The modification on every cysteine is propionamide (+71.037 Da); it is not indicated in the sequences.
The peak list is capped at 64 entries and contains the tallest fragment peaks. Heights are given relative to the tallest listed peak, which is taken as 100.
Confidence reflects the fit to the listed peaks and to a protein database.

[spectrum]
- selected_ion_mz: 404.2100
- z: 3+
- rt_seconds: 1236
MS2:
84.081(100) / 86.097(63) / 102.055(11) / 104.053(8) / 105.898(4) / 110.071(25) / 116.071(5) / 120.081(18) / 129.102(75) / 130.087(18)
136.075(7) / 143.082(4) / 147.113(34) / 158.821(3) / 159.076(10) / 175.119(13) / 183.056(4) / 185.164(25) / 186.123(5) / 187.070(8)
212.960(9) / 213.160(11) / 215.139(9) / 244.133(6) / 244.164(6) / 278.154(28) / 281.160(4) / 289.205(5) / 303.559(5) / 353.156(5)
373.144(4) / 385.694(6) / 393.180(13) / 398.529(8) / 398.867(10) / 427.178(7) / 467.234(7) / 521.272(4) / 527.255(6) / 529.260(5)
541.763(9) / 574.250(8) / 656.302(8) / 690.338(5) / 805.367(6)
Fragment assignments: [(84.08, "immonium K-NH3"), (129.10, "y1-H2O"), (147.11, "y1"), (278.15, "y2"), (130.09, "y1-NH3"), (120.08, "immonium F"), (393.18, "y3"), (102.06, "immonium E"), (398.87, "precursor-NH3+++ isotope"), (541.76, "y9++"), (398.53, "precursor-NH3+++"), (104.05, "immonium M"), (574.25, "b5-NH3"), (467.23, "b8++"), (427.18, "b4-NH3"), (690.34, "b6"), (186.12, "b2"), (521.27, "y4")]
Putative IDs: {"KGEEFVKN[Deamidated]MK": "99%"}
PTMs: deamidation on N8; Calculated monoisotopic mass: 1209.6064 Da; Explained intensity: 58%; Backbone bonds with an ion: 6 of 9; Source protein: Malate dehydrogenase, mitochondrial (MDH2, Q32LG3); Taxon: Bos taurus; Neutral mass: 1209.608 Da; Stretches of unproven order: E3-V6

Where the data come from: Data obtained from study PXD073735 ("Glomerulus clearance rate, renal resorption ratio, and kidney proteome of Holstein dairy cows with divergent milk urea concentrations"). The sample material stems from Bos taurus. Recorded for this sample: strain: German Holstein; material: kidney cortex and medulla; medium: total mixed ration, 15% crude protein. The peptides come from proteins digested with trypsin. Spectra from Q Exactive HF.